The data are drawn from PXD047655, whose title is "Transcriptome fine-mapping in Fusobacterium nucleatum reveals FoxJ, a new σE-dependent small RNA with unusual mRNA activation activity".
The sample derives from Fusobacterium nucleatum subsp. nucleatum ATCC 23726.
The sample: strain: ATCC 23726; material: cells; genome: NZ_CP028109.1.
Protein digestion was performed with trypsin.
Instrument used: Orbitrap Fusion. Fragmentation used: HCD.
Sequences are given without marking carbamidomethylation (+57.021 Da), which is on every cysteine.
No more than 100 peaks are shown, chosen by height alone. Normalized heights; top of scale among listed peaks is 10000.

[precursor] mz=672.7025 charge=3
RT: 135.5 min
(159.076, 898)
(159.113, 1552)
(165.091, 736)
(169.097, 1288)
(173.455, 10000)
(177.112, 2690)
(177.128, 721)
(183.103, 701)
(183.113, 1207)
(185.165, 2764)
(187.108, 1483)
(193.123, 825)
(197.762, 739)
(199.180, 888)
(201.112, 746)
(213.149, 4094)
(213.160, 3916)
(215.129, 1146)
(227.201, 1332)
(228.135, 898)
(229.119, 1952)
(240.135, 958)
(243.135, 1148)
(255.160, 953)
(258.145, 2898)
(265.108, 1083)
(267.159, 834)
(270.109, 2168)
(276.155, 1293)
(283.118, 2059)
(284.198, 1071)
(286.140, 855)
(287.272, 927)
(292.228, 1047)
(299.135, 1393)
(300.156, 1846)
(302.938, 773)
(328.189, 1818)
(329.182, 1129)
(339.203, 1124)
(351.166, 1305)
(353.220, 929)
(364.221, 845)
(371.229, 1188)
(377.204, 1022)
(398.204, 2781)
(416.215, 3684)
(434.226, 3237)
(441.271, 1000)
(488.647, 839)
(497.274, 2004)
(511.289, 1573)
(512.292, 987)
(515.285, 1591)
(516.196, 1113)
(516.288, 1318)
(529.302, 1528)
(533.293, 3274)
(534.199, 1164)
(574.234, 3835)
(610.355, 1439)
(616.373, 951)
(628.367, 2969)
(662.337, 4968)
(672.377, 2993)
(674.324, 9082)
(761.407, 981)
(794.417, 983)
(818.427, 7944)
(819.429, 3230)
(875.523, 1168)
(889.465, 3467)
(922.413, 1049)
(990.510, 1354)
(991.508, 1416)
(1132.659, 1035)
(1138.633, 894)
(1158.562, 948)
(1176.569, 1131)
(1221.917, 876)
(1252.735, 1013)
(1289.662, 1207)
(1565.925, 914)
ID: VSASAVLVLDATAGVEVGTEK, probability 0.99
Chemical formula: C87H150N22O32
Calculated monoisotopic mass: 2015.0787 Da
Error: +3.5 ppm
Measured neutral mass: 2015.086 Da
Stretches of unproven order: V1-S2, S4-A5, D10-A11, E20-K21
Fragment annotation: 276.155 y2 +EK; 377.204 y3 +T; 434.226 y4 +G; 533.293 y5 +V; 662.337 y6 +E; 761.407 y7 +V; 818.427 y8 +G; 889.465 y9 +A; 990.510 y10 +T; 1176.569 y12 +DA; 1289.662 y13 +L; 187.108 b2 +VS; 258.145 b3 +A; 416.215 b5 +SA; 515.285 b6 +V; 628.367 b7 +L; 1158.562 y12-H2O; 169.097 b2-H2O; 240.135 b3-H2O; 398.204 b5-H2O; 497.274 b6-H2O; 610.355 b7-H2O; 159.113 a2; 228.135 internal AGV; 284.198 internal AVL; 286.140 internal GVE; 300.156 internal LDA; 328.189 internal VLD; 329.182 internal ASAV; 371.229 internal SAVL; 441.271 internal LVLD; 819.429 y8 13C; 991.508 y10 13C